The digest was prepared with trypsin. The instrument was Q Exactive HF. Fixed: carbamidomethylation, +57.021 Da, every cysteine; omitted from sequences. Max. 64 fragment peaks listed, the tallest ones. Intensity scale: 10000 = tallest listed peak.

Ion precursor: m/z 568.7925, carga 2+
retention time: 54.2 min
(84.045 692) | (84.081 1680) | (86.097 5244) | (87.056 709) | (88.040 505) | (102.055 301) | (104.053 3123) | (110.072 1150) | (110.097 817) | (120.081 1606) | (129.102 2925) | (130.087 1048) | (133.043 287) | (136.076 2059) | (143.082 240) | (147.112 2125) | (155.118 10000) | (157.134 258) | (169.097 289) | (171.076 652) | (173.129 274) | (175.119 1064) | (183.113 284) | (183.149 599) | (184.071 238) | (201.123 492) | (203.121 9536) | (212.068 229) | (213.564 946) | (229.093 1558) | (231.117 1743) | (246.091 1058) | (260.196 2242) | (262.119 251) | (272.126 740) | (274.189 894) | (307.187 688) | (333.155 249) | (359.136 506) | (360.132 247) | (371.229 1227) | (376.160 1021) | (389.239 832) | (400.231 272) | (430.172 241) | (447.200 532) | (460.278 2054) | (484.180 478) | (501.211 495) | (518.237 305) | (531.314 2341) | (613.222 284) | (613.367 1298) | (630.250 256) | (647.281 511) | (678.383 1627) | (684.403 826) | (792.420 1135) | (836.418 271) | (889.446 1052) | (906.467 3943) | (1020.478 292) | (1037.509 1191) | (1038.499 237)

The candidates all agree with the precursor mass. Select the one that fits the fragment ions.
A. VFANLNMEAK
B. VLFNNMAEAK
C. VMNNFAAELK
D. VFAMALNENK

Answer: C, VMNNFAAELK. b and y ions with a match: 2 for A, 2 for B, 10 for C and 2 for D.

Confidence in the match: 99%
Fragment ions: immonium E-H2O (84.045), immonium K-NH3 (84.081), immonium L/I (86.097), immonium N (87.056), immonium E (102.055), immonium M (104.053), immonium F (120.081), y1-H2O (129.102), y1-NH3 (130.087), internal AA (143.082), y1 (147.112), a2 (203.121), internal NN (229.093), b2 (231.117), internal MN (246.091), y2 (260.196), internal NF (262.119), internal AAE (272.126), internal NFA (333.155), internal MNN (360.132), y3-H2O (371.229), internal NNF (376.160), y3 (389.239), internal NNFA (447.200), y4 (460.278), y5 (531.314), y6 (678.383), y7 (792.420), y8-NH3 (889.446), y8 (906.467), y9-NH3 (1020.478), y9 (1037.509)